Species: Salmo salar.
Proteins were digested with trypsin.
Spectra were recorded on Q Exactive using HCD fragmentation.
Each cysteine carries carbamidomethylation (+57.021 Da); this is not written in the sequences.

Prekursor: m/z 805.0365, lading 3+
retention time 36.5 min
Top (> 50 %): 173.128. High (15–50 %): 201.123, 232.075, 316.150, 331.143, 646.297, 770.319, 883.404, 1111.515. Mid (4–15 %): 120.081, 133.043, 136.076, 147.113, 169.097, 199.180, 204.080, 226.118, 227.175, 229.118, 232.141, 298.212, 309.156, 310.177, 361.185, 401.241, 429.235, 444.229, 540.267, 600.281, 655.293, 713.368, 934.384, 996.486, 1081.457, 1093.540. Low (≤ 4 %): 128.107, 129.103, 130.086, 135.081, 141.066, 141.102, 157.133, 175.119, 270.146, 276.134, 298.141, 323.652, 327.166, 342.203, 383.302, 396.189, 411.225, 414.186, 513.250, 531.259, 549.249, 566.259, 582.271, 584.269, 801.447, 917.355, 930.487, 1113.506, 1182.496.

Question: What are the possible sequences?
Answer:
1. CAVISSIPAGTSSTFQCPGMEGR - near certain, 99%

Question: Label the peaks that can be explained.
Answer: 331.143 = b3; 646.297 = y6; 232.075 = b2; 232.141 = y2; 204.080 = a2; 934.384 = y8; 120.081 = imm(F); 226.118 = int PAG; 600.281 = b6-H2O; 444.229 = b4; 1081.457 = y9; 133.043 = a1; 401.241 = int ISSI; 361.185 = y3; 713.368 = b7-H2O; 549.249 = y5; 327.166 = int PAGT; 513.250 = b5-H2O; 1182.496 = y10; 323.652 = y6(2+); 175.119 = y1; 917.355 = y8-NH3; 531.259 = b5

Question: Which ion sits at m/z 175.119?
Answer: m/z 175.119 is assigned as y1, that is, the last residue (R), charge 1+.